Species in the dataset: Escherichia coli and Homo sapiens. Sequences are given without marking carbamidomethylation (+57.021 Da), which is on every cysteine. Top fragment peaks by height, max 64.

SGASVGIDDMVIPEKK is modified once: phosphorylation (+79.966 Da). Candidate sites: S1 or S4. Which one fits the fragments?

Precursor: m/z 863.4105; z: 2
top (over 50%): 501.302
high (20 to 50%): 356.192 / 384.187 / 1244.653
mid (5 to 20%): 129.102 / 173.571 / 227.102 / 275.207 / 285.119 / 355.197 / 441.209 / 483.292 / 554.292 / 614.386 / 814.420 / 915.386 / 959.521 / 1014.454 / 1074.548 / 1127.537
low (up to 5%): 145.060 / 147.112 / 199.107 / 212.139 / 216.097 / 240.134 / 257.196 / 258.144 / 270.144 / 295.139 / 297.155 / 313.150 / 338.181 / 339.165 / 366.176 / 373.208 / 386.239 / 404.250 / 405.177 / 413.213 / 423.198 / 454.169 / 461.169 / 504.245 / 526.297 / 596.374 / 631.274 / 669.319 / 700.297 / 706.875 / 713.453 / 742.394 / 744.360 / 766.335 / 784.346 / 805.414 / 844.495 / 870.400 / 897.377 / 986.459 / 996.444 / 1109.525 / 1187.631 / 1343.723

The fragment evidence, b2 at 145.060 and b3 at 216.097, agrees with S4 but not with S1. S4 is the site: SGAS[+79.9663]VGIDDMVIPEKK.

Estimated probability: 0.99
Peak identities:
147.11,y1
275.21,y2
404.25,y3
501.30,y4
614.39,y5
713.45,y6
844.50,y7
959.52,y8
1074.55,y9
1187.63,y10
1244.65,y11
1343.72,y12
145.06,b2
216.10,b3
129.10,y1-H2O
257.20,y2-H2O
386.24,y3-H2O
483.29,y4-H2O
596.37,y5-H2O
706.88,y13-H3PO4^2
742.39,y14-H3PO4^2
285.12,b4-H3PO4
384.19,b5-H3PO4
441.21,b6-H3PO4
554.29,b7-H3PO4
669.32,b8-H3PO4
784.35,b9-H3PO4
915.39,b10-H3PO4
1014.45,b11-H3PO4
1127.54,b12-H3PO4
814.42,parent-H3PO4^2
199.11,internal PE-CO
227.10,internal PE
240.13,internal EK-H2O
258.14,internal EK
355.20,internal PEK
461.17,internal DDMV